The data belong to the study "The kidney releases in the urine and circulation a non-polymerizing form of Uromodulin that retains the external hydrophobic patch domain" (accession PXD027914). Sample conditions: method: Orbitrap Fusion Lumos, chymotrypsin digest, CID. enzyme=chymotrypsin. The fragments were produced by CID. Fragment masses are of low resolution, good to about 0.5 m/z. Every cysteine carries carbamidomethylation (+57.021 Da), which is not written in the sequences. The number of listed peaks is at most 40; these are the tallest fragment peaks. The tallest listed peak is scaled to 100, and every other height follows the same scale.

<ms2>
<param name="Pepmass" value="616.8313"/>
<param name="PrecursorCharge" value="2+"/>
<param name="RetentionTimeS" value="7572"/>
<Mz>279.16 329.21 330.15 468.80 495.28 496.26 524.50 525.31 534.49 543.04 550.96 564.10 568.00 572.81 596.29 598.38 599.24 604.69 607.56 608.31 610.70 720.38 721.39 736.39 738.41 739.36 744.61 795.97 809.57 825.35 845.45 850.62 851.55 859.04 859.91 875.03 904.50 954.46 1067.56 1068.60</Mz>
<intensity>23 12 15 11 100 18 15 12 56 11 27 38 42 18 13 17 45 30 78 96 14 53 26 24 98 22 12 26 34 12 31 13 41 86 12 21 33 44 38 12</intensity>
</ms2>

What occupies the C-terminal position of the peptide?
Residue: phenylalanine (F).

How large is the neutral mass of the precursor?
With 1.00728 as the proton mass, (m/z − 1.00728) × 2 = 1231.648 Da.

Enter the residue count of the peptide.
Number of residues: 11.

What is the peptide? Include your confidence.
1) INTPAQISELF [0.99]

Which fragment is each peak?
y2+ = 279.16 | b3+ = 329.21 | y4+ = 495.28 | y4+ isotope = 496.26 | prec-H2O++ = 607.56 | y5+ = 608.31 | b7-H2O+ = 720.38 | y6+ = 736.39 | b7+ = 738.41 | b7+ isotope = 739.36 | b8+ = 825.35 | y8+ = 904.50 | b9+ = 954.46 | b10+ = 1067.56 | b10+ isotope = 1068.60

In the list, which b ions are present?
b3, b7, b8, b9 and b10.

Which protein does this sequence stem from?
Aminopeptidase N (ANPEP, P15144), residues 462 to 472.

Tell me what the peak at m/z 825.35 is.
The ion at m/z 825.35 is b8+, corresponding to the first 8 residues (INTPAQIS), charge 1+.

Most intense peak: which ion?
The peak at m/z 495.28 belongs to y4+, i.e. the last 4 residues (SELF), charge 1+.